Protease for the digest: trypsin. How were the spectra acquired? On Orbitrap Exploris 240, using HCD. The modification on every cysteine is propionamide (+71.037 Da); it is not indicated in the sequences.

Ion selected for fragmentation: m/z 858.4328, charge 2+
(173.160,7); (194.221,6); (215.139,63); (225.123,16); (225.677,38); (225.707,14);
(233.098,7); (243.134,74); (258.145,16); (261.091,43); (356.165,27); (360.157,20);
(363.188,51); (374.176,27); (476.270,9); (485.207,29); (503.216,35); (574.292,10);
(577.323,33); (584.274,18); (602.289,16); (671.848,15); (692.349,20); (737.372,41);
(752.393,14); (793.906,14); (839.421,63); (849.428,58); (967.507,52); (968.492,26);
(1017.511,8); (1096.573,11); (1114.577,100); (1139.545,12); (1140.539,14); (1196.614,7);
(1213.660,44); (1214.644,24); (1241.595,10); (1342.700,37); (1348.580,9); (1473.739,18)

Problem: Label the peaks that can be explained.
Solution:
363.19,y3 +SEK
476.27,y4 +I
577.32,y5 +T
692.35,y6 +D
839.42,y7 +F
967.51,y8 +K
1114.58,y9 +F
1213.66,y10 +V
1342.70,y11 +E
671.85,y11++
1473.74,y12 +M
737.37,y12++
793.91,y13++ +L
243.13,b2 +EL
374.18,b3 +M
503.22,b4 +E
602.29,b5 +V
1139.55,b9
258.15,y2-H2O
1096.57,y9-H2O
1196.61,y10-NH3
225.12,b2-H2O
356.17,b3-H2O
485.21,b4-H2O
584.27,b5-H2O
215.14,a2
574.29,a5
849.43,prec-H2O++
233.10,ME-CO internal
261.09,ME internal
360.16,MEV internal
1140.54,b9 13C

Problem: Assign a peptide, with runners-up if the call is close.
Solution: ELMEVFKFDTISEK (prob. 99%)

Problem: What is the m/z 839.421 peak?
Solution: The peak at m/z 839.421 belongs to y7, i.e. the last 7 residues (FDTISEK), charge 1+.

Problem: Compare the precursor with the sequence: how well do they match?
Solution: Calculated m/z 858.4317 implies an error of +1.3 ppm.

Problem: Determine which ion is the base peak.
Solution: Identity of m/z 1114.577: y9 - the last 9 residues (FKFDTISEK), charge 1+.

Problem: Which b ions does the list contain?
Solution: b2, b3, b4, b5 and b9.